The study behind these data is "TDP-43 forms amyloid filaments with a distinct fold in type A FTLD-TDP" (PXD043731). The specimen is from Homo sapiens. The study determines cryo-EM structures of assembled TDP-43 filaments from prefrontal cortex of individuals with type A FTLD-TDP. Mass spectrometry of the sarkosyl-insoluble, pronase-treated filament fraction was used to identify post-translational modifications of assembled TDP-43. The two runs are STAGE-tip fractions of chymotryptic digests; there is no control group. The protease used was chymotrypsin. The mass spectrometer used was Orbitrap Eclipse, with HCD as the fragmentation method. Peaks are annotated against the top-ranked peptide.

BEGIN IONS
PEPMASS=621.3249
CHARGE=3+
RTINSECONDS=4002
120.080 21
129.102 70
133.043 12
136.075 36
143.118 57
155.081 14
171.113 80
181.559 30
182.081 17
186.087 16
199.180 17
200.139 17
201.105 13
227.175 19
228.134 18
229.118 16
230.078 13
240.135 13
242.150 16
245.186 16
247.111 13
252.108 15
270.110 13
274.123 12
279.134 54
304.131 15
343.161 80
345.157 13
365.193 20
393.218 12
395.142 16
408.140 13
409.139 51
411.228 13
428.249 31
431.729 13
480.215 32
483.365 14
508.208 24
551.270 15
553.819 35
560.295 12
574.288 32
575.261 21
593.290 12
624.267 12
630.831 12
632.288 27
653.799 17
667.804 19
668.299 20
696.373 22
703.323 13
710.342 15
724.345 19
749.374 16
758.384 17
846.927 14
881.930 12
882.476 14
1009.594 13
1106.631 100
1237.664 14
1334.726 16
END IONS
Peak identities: 245.186 -> y(2), 1106.631 -> y(9), 553.819 -> y(9)++, 1237.664 -> y(10), 1334.726 -> y(11), 696.373 -> y(12)++, 171.113 -> b(2), 242.150 -> b(3), 227.175 -> y(2)-H2O, 143.118 -> a(2), 270.110 -> int DGP
ID: VAANDGPMPQTREHLLL
How sure: secure
Other candidates: none in contention
Modified residues: none | Formula: C80H132N24O25S | Calculated monoisotopic mass: 1860.9516 Da | Mass error: +0.7 ppm | Share of listed intensity explained: 26% | Bonds covered: 7 of 16 | Precursor neutral mass: 1860.953 Da | Termini: one end was not made by the enzyme